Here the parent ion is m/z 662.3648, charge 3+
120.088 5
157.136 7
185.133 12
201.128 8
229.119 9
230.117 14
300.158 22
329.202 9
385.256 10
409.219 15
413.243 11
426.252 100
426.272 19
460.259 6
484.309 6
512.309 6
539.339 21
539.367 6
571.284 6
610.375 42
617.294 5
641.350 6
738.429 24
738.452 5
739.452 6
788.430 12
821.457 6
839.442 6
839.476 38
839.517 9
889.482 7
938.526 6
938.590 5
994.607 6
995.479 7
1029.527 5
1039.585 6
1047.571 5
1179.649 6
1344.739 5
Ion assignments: 426.252 y4, 610.375 y6, 839.476 y8, 738.429 y7, 300.158 b3, 539.339 y5, 409.219 y4-NH3, 230.117 int TQ, 185.133 b2, 788.430 b7, 413.243 b4, 329.202 y3, 229.119 int LD, 201.128 int TV, 157.136 a2, 889.482 b8, 1179.649 y12-H2O, 938.526 y9, 641.350 b6, 1039.585 y10, 821.457 y8-H2O, 512.309 b5, 1344.739 y13, 1029.527 b10-H2O, 1047.571 b10
Sequence: ALDLVEFTGTVTQAIPGPR
Chance of being right: 0.99
Modifications: none
Precursor mass error: +4.8 ppm
Share of listed intensity explained: 79%
Backbone bonds with an ion: 15 of 18
Precursor neutral mass: 1984.073 Da

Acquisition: Species in the dataset: Arabidopsis thaliana and Zea mays. Protein digestion was performed with trypsin. Spectra were acquired on TripleTOF 5600.